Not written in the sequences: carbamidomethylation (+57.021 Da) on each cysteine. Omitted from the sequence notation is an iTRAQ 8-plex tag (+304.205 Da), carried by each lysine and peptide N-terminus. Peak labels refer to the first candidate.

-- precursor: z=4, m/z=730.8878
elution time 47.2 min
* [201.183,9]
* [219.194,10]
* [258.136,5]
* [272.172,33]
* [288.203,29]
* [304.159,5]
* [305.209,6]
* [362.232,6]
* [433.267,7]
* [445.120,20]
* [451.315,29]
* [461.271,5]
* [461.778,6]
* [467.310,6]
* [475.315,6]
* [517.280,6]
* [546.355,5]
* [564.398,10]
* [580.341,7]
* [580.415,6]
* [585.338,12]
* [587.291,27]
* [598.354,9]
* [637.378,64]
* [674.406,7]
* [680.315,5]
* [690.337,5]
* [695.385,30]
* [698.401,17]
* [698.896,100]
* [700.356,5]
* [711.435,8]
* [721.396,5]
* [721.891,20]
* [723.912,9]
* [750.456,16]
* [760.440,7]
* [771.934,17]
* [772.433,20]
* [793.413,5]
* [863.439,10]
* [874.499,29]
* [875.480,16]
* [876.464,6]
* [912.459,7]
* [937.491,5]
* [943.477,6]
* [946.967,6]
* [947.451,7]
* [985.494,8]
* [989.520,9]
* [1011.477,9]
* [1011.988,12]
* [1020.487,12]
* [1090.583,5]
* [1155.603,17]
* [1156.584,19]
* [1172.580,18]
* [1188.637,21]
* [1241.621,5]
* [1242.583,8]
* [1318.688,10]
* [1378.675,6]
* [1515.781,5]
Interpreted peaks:
m/z 451.315: y(1) +K
m/z 580.341: y(2) +E
m/z 637.378: y(3) +G
m/z 750.456: y(4) +L
m/z 771.934: y(12) 2+
m/z 433.267: b(1) +Q
m/z 546.355: b(2) +L
m/z 674.406: b(3) +Q
m/z 1378.675: b(10)
m/z 305.209: intact tag
m/z 772.433: y(12) 2+ isotope
Possible sequences:
- QLQGTNSEDTPPPTASEILGEK | 90%
Precursor mass error: -2.2 ppm
Explained intensity: 21%
Bond coverage: 8 of 21
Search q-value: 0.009
Observed mass: 2919.522 Da
Residues whose order the peaks leave open: G4-T10, P11-I18

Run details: Sample source (organism): Rattus rattus. Rat INS-1E insulinoma cells were treated with palmitate or thapsigargin over a time course (0, 4, 16, 24 h) in biological duplicate, each set labelled with iTRAQ 8-plex. The study maps the beta-cell proteome response to lipotoxicity and ER stress. Sample conditions: material: INS-1E insulinoma cells; strain: INS-1E. Proteolytic enzyme: trypsin. For these measurements the instrument was LTQ Orbitrap Velos and fragmentation was done by HCD.